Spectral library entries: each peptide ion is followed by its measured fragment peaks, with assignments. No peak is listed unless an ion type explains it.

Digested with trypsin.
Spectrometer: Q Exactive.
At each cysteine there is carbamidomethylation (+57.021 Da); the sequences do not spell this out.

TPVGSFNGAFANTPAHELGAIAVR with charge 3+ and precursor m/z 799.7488
[169.134,22] internal PV-28
[171.113,37] a2
[175.120,18] y1
[197.129,12] internal PV
[199.108,46] b2
[254.150,9] internal PVG
[280.165,8] b3-18
[298.177,31] b3
[341.183,6] internal PVGS
[345.225,9] y3
[355.198,16] b4
[424.220,8] b5-18
[442.230,10] b5
[458.308,6] y4
[483.280,28] y9^2+
[567.326,36] y11^2+
[571.290,9] b6-18
[586.369,29] y6
[617.850,12] y12^2+
[674.872,9] y13^2+
[699.453,38] y7
[710.393,19] y14^2+
[766.069,22] y23^3+
[766.400,48] y23^3+ isotope
[783.925,28] y15^2+
[793.746,10] precursor-18^3+
[794.080,17] precursor-17^3+
[819.446,9] y16^2+
[828.496,39] y8
[831.406,7] b9
[838.950,5] y17-18^2+
[839.448,8] y17-17^2+
[847.953,39] y17^2+
[896.465,8] y18-17^2+
[904.975,21] y18^2+
[905.475,43] y18^2+ isotope
[961.473,5] b20-18^2+
[965.557,26] y9
[969.997,7] y19-17^2+
[978.502,19] y19^2+
[979.006,27] y19^2+ isotope
[1022.028,11] y20^2+
[1022.524,21] y20^2+ isotope
[1036.595,13] y10
[1041.536,9] y21-18^2+
[1042.027,21] y21-17^2+
[1050.538,48] y21^2+
[1051.035,75] y21^2+ isotope
[1091.561,11] y22-17^2+
[1100.068,14] y22^2+
[1100.569,27] y22^2+ isotope
[1133.646,100] y11
[1234.696,18] y12
[1348.734,23] y13
[1419.775,16] y14
[1566.845,10] y15
Probability correct: 99%

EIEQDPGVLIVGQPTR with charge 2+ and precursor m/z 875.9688
[175.119,10] y1
[213.161,2] internal VL
[215.140,24] a2
[225.124,14] b2-18
[240.099,15] internal EQ-18
[243.134,11] b2
[244.094,10] internal QD
[254.151,7] internal PGV
[258.110,4] internal EQ
[354.168,8] b3-18
[355.126,23] internal EQD-18
[367.238,6] internal PGVL
[371.194,3] internal IEQ
[372.179,7] b3
[373.137,11] internal EQD
[373.219,19] y3
[480.322,3] internal PGVLI
[501.285,3] y4
[558.301,33] y5
[568.846,3] y11^2+
[597.258,6] b5-18
[615.270,9] b5
[657.370,32] y6
[770.460,17] y7
[868.416,9] b8
[883.540,38] y8
[982.615,3] y9
[1039.617,13] y10
[1136.683,100] y11
[1251.724,15] y12
[1379.770,8] y13
[1508.815,2] y14
Probability correct: 99%

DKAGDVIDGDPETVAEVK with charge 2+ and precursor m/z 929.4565
[129.103,49] y1-18
[226.119,24] b2-18
[244.131,18] b2
[246.182,14] y2
[315.169,17] b3
[375.227,15] y3
[446.263,16] y4
[487.219,21] b5
[586.288,49] b6
[814.396,29] b8
[872.476,100] y8
[920.456,21] precursor-18^2+
[986.443,65] b10
[1044.532,51] y10
[1159.562,55] y11
[1272.639,74] y12
[1371.732,17] y13
[1543.770,22] y15
Probability correct: 99%

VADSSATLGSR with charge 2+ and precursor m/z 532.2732
[86.098,3] imm. L/I
[112.088,2] imm. R-17
[143.119,81] a2
[145.098,10] internal AT-28
[158.094,3] y1-17
[159.078,2] internal SA
[171.114,63] b2
[173.093,8] internal AT
[175.073,4] internal SS
[175.120,15] y1
[187.073,4] internal AD
[203.068,6] internal DS
[262.155,1] y2
[274.105,3] internal ADS
[286.142,19] b3
[302.145,2] y3-17
[319.174,17] y3
[337.189,4] y7-18^2+
[345.179,2] a4
[355.160,1] b4-18
[373.176,3] b4
[380.704,2] y8-18^2+
[415.236,1] y4-17
[432.257,10] y4
[473.736,2] y10-18^2+
[586.336,1] y6-18
[604.345,32] y6
[691.378,35] y7
[760.397,2] y8-18
[778.411,41] y8
[875.430,10] y9-18
[876.418,2] y9-17
[893.438,100] y9
[946.465,6] y10-18
[964.476,44] y10
Probability correct: 99%

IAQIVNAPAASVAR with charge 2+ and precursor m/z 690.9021
[101.072,42] imm. Q
[157.134,7] a2
[175.120,5] y1
[185.130,16] b2
[185.165,2] internal IV-28
[186.088,2] internal NA
[200.104,15] internal AQ
[213.161,4] internal IV
[214.122,2] internal VN
[214.156,10] internal QI-28
[242.151,10] internal QI
[246.158,2] y2
[285.158,2] internal VNA
[285.193,4] a3
[313.189,97] b3
[327.204,2] internal IVN
[336.198,3] y7^2+
[341.220,4] internal QIV
[398.281,8] a4
[412.257,12] internal AQIV
[426.273,19] b4
[432.258,3] y4
[497.348,3] a5
[503.297,2] y5
[525.342,4] b5
[526.296,2] y11-17^2+
[574.332,2] y6
[589.839,12] y12-18^2+
[622.361,2] b6-17
[639.386,2] b6
[654.364,3] y7-17
[671.387,83] y7
[693.394,2] b7-17
[710.424,7] b7
[742.424,31] y8
[839.437,5] y9-17
[856.468,100] y9
[938.510,4] y10-17
[955.537,94] y10
[1051.596,2] y11-17
[1068.622,37] y11
[1179.663,2] y12-17
[1196.682,4] y12
Probability correct: 99%

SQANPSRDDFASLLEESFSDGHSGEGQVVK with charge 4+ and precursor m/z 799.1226
[243.134,20] internal LE
[246.181,31] y2
[287.136,24] b3
[345.250,12] y3
[401.177,19] b4
[499.259,12] y10^2+
[530.331,17] y5
[556.770,10] y11^2+
[559.749,17] b10^2+
[571.249,11] internal PSRDD
[586.262,11] b11-18^2+
[586.755,10] b11-17^2+
[595.266,20] b11^2+
[600.287,24] y12^2+
[629.778,45] b12-18^2+
[638.783,27] b12^2+
[673.821,28] y13^2+
[686.318,18] b13-18^2+
[695.329,10] b13^2+
[716.395,21] y7
[717.333,54] y14^2+
[772.856,24] y15-18^2+
[781.860,64] y15^2+
[803.428,40] y8
[837.376,41] y16-18^2+
[846.381,100] y16^2+
[893.920,10] y17-18^2+
[894.416,13] y17-17^2+
[902.923,90] y17^2+
[931.777,39] y26^3+
[940.488,13] y9
[954.395,10] b9-17
[959.464,19] y18^2+
[969.790,14] y27^3+
[971.419,33] b9
[993.472,44] y28^3+
[997.508,32] y10
[1002.982,25] y19^2+
[1112.534,23] y11
[1118.491,17] b10
[1189.526,28] b11
[1199.565,40] y12
[1258.549,29] b12-18
[1276.550,28] b12
[1346.633,19] y13
[1361.640,11] a13
[1389.635,23] b13
[1416.634,10] y14-17
[1433.666,18] y14
[1562.704,11] y15
Probability correct: 99%